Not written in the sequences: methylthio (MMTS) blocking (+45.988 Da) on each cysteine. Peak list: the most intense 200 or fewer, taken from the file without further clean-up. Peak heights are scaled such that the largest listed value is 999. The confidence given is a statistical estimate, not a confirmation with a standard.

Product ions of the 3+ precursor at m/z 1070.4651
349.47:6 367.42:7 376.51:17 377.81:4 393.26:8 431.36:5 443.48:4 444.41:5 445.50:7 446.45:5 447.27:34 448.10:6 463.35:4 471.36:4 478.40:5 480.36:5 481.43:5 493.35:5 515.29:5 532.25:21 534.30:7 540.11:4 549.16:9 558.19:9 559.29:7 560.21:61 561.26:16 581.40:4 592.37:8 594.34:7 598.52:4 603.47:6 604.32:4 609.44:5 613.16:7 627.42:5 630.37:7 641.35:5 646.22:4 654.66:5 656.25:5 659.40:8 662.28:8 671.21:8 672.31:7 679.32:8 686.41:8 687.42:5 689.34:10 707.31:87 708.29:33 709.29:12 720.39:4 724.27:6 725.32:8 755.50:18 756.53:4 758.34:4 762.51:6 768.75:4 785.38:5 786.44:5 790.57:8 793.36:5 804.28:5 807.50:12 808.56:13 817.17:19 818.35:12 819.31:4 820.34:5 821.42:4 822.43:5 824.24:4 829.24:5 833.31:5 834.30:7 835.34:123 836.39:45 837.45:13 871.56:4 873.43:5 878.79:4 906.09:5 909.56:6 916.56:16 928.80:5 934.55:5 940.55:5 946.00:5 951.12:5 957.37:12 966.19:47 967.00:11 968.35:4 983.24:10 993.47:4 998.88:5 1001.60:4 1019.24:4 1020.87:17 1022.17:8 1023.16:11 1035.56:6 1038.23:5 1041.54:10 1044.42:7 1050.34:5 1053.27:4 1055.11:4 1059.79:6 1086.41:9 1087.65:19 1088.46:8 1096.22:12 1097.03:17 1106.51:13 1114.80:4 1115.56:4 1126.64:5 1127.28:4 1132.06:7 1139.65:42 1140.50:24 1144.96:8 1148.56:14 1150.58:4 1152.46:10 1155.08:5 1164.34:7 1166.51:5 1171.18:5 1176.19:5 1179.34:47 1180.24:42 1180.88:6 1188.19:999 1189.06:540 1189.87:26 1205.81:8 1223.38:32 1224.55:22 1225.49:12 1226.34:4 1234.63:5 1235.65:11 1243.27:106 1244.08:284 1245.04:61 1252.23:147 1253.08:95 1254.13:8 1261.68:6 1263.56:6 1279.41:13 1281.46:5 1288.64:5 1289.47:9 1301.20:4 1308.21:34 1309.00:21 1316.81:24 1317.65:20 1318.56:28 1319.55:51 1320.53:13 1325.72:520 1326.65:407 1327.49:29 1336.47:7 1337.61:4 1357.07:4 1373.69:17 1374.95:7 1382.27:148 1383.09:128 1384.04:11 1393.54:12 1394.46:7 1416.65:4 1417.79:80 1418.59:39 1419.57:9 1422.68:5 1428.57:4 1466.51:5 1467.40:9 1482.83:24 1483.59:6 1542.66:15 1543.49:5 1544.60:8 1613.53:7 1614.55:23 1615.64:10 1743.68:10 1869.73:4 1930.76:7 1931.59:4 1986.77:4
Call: CPEALFQPSFLGMEACGIHETTYNSIMK [0.99]
Elemental formula: C139H213N33O42S6; Precursor error: -4.2 ppm; Matched intensity: 46%; Backbone bonds with an ion: 8 of 27; Order taken from the database: C1-E3, S9-L11, G12-I18, H19-K28
Ion assignments: [(1223.38, "y10+"), (966.19, "y17++"), (1139.65, "y20++"), (1188.19, "y21++"), (1252.23, "y22++"), (1325.72, "y23++"), (1382.27, "y24++"), (1417.79, "y25++"), (447.27, "b4+"), (560.21, "b5+"), (707.31, "b6+"), (835.34, "b7+"), (1243.27, "y22-H2O++"), (1316.81, "y23-H2O++"), (532.25, "a5+"), (448.10, "b4+ 13C"), (561.26, "b5+ 13C"), (708.29, "b6+ 13C"), (836.39, "b7+ 13C"), (1224.55, "y10+ 13C")]

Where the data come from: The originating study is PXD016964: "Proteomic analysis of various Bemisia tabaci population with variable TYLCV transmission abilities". The origin of the sample is Bemisia tabaci. Peptides were generated by digestion with trypsin. The measurements were made on LTQ Orbitrap Velos. Fragment masses are of low resolution, good to about 0.5 m/z.